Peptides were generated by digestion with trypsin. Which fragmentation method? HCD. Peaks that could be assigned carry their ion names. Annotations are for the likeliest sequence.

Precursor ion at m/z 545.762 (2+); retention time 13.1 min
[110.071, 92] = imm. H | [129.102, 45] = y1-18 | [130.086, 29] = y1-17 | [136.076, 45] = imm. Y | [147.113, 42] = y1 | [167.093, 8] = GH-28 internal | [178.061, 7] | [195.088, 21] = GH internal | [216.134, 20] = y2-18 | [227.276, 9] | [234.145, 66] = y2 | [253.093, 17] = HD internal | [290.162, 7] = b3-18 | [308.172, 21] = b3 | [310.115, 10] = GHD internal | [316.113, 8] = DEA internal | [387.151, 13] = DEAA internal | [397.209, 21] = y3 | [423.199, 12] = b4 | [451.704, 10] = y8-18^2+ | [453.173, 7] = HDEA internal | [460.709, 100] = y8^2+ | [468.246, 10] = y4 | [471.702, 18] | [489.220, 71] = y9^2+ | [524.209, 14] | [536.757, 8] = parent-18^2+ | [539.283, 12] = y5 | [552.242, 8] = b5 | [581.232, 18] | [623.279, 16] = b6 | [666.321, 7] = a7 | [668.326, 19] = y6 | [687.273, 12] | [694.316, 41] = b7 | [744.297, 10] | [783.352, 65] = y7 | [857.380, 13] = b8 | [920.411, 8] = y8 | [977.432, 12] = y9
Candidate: LGHDEAAYSK (99%)
Molecular formula: C47H71N13O17
Monoisotopic mass: 1089.5091 Da
Peptide ends: one end was not made by the enzyme